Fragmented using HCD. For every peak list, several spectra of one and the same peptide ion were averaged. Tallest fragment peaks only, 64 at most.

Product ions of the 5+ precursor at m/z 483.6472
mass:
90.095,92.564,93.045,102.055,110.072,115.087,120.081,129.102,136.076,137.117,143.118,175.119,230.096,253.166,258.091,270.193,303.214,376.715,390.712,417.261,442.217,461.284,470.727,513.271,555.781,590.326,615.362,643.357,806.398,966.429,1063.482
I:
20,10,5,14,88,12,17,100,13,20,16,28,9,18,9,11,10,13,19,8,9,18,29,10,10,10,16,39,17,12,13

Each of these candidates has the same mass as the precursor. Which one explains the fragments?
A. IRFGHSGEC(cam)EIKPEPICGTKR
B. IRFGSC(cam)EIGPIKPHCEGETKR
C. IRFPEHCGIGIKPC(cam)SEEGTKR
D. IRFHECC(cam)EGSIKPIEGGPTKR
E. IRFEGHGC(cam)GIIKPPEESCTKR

Choice C, IRFPEHCGIGIKPC(cam)SEEGTKR. b and y ions matched in the spectrum: 5 for A, 5 for B, 14 for C, 5 for D and 4 for E.

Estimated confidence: confident, 99%
Fragment matches:
m/z 110.072: immonium H
m/z 643.357: b5
m/z 470.727: b8(2+)
m/z 175.119: y1
m/z 390.712: b6(2+)
m/z 253.166: b2-NH3
m/z 461.284: y4
m/z 120.081: immonium F
m/z 806.398: y7
m/z 615.362: a5
m/z 102.055: immonium E
m/z 1063.482: y9
m/z 966.429: y8
m/z 270.193: b2
m/z 303.214: y2
m/z 590.326: y5
m/z 555.781: b10(2+)
m/z 230.096: int(PC(cam)-CO)
m/z 258.091: int(PC(cam))
m/z 442.217: b7(2+)
m/z 417.261: b3